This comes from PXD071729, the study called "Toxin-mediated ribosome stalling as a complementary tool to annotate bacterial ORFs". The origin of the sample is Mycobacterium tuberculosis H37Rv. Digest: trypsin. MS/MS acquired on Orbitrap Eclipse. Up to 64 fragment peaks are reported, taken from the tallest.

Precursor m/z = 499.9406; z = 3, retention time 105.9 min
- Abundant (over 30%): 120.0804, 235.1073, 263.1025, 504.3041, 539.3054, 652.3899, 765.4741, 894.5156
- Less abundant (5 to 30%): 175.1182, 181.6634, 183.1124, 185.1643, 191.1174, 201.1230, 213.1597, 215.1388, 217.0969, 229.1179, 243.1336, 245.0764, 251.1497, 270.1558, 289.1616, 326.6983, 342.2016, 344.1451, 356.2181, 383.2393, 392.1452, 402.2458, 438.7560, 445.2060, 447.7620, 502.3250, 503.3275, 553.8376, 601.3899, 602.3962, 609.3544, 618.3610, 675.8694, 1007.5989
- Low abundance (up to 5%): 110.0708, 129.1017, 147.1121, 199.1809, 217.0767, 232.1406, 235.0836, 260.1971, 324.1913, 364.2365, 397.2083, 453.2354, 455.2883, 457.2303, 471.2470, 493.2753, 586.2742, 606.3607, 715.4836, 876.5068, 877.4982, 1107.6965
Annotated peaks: 175.1182 is y(1)+, 232.1406 is y(2)+, 289.1616 is y(3)+, 402.2458 is y(4)+, 539.3054 is y(5)+, 270.1558 is y(5)++, 652.3899 is y(6)+, 326.6983 is y(6)++, 765.4741 is y(7)+, 383.2393 is y(7)++, 894.5156 is y(8)+, 447.7620 is y(8)++, 1007.5989 is y(9)+, 504.3041 is y(9)++, 553.8376 is y(10)++, 618.3610 is y(11)++, 675.8694 is y(12)++, 263.1025 is b(2)+, 392.1452 is b(3)+, 876.5068 is y(8)-H2O+, 438.7560 is y(8)-H2O++, 609.3544 is y(11)-H2O++, 235.1073 is a(2)+, 185.1643 is int(VL-CO), 201.1230 is int(EV-CO), 213.1597 is int(VL), 215.1388 is int(LE-CO), 229.1179 is int(EV), 243.1336 is int(LE), 245.0764 is int(DE), 251.1497 is int(LH), 324.1913 is int(EVL-H2O), 342.2016 is int(EVL), 344.1451 is int(DEV), 356.2181 is int(LEL), 364.2365 is int(LLH), 455.2883 is int(VLEL), 457.2303 is int(DEVL), 471.2470 is int(EVLE), 493.2753 is int(ELLH), 110.0708 is H immonium, 120.0804 is F immonium
Rank 1: FDEVLELLHLGGR (confidence 0.99)
Backbone bonds with an ion: 12 of 12
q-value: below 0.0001
Source protein: Glutamate synthase [NADPH] large chain (gltB, P96218)
Residues: 297-309
Residues whose order the peaks leave open: none